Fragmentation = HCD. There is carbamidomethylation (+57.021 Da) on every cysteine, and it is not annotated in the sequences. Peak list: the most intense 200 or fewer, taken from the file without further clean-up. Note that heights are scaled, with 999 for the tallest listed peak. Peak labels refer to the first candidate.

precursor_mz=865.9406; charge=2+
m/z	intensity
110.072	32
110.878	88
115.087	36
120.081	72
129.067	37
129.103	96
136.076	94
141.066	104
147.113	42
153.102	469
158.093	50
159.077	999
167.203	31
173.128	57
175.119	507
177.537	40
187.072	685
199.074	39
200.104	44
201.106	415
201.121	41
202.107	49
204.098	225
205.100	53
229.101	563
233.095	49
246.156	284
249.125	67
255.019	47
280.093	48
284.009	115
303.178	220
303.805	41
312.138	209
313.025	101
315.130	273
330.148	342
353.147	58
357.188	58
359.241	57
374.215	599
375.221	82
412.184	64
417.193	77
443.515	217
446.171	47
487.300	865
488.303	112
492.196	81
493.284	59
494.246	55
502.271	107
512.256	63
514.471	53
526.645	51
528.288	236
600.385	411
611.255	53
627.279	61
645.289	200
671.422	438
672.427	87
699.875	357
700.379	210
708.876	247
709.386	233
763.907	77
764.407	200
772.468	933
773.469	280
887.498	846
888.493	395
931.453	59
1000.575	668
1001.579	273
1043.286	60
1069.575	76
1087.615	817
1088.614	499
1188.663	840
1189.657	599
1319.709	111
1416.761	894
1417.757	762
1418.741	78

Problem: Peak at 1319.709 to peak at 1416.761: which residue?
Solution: Taking the difference yields 97.052, in agreement with proline (P), residue mass 97.053.

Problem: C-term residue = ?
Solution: Arginine (R).

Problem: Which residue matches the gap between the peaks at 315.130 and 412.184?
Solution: Peak-to-peak difference 97.054; matches proline (P), residue mass 97.053.

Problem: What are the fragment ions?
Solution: 175.119 -> y1, 303.178 -> y2, 374.215 -> y3, 487.300 -> y4, 600.385 -> y5, 671.422 -> y6, 772.468 -> y7, 887.498 -> y8, 1000.575 -> y9, 1087.615 -> y10, 1188.663 -> y11, 1319.709 -> y12, 1416.761 -> y13, 708.876 -> y13++, 187.072 -> b2, 315.130 -> b3, 412.184 -> b4, 158.093 -> y1-NH3, 357.188 -> y3-NH3, 699.875 -> y13-H2O++, 763.907 -> y14-H2O++, 159.077 -> a2, 200.104 -> int. AQ, 201.106 -> int. PM-CO, 205.100 -> int. MT-CO, 229.101 -> int. PM, 233.095 -> int. MT, 312.138 -> int. PMT-H2O, 330.148 -> int. PMT, 645.289 -> int. PMTSLD, 202.107 -> int. PM-CO M+1, 375.221 -> y3 M+1, 488.303 -> y4 M+1, 672.427 -> y6 M+1, 700.379 -> y13-H2O++ M+1, 773.469 -> y7 M+1, 1001.579 -> y9 M+1, 1088.614 -> y10 M+1, 1189.657 -> y11 M+1, 1417.757 -> y13 M+1

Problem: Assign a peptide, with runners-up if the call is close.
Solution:
1) DAQPMTSLDTAILAQR 0.99